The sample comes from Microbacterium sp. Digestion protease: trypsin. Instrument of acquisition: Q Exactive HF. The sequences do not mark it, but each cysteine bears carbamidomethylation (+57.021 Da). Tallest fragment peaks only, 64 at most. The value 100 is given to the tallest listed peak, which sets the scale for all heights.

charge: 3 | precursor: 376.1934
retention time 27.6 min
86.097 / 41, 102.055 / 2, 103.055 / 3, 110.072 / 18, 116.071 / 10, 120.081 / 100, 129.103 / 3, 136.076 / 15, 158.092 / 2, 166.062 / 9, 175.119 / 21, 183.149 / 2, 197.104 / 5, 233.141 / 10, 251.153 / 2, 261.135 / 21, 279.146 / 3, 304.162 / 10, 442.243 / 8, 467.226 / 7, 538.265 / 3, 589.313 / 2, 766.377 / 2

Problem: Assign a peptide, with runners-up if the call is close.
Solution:
* FGRLDAYER [almost certain, 99%]

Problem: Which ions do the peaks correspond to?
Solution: {"immonium L/I": 86.097, "immonium E": 102.055, "immonium F": 120.081, "immonium Y": 136.076, "y1-NH3": 158.092, "y1": 175.119, "y2": 304.162, "internal GRLD": 442.243, "y3": 467.226, "y4": 538.265, "b5": 589.313, "y6": 766.377}

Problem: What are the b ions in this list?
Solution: b5.

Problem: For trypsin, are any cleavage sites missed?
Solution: 1 found, after R3.

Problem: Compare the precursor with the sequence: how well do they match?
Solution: Theoretical m/z = 376.1928, thus error = +1.5 ppm.